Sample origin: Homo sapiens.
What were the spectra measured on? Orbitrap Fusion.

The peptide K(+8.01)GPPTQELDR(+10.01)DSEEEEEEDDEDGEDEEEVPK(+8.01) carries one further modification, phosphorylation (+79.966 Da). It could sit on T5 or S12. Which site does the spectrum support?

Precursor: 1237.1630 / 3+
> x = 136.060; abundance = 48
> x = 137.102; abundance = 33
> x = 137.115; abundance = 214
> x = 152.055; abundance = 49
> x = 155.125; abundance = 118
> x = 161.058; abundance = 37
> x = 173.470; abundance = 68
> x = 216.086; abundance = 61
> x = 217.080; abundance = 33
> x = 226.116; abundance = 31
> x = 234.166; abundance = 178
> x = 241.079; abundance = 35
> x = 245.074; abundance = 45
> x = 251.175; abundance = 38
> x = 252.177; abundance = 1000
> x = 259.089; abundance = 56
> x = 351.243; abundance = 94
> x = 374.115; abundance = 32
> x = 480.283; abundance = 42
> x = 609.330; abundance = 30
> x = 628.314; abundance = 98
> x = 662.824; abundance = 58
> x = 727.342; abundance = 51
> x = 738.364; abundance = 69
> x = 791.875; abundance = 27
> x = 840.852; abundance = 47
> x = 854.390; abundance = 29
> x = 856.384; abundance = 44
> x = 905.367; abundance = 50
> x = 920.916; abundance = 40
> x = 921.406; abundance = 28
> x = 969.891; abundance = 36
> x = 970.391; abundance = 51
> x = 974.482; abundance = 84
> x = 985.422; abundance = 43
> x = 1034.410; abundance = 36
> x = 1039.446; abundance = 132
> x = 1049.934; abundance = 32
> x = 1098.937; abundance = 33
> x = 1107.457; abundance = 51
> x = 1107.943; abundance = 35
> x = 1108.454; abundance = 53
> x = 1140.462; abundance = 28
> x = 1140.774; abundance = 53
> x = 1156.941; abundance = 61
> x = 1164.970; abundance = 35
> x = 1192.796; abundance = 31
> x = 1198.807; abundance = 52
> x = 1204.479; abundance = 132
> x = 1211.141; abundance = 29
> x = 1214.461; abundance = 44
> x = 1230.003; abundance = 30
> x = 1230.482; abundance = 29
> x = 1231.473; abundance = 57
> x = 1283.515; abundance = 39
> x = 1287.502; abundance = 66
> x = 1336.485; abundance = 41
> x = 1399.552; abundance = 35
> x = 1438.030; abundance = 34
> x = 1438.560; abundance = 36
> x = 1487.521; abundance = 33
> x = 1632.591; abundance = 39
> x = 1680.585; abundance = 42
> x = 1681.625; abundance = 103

Site: S12. Peptide: K(+8.01)GPPTQELDR(+10.01)DS(+79.97)EEEEEEDDEDGEDEEEVPK(+8.01). The fragment evidence, b11++ at 628.314 and b9 at 974.482, agrees with S12 but not with T5.

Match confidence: 98%
What each peak is: 137.115 is y1-H2O, 155.125 is y1, 217.080 is internal ED-CO, 234.166 is y2-H2O, 241.079 is internal EE-H2O, 245.074 is internal ED, 252.177 is y2, 259.089 is internal EE, 351.243 is y3, 374.115 is internal EED, 480.283 is y4, 609.330 is y5, 628.314 is b11++, 662.824 is b12-H3PO4++, 727.342 is b13-H3PO4++, 738.364 is y6, 791.875 is b14-H3PO4++, 840.852 is b14++, 856.384 is b15-H3PO4++, 905.367 is b15++, 920.916 is b16-H3PO4++, 921.406 is b16-H3PO4++ isotope, 969.891 is b16++, 970.391 is b16++ isotope, 974.482 is b9, 985.422 is b17-H3PO4++, 1034.410 is b17++, 1039.446 is y9, 1049.934 is b18-H3PO4++, 1098.937 is b18++, 1107.457 is b19-H3PO4++, 1107.943 is b19-H3PO4++ isotope, 1108.454 is b19-H3PO4++ 2nd isotope, 1164.970 is b20-H3PO4++, 1204.479 is prec-H3PO4+++, 1231.473 is prec-NH3+++, 1283.515 is y11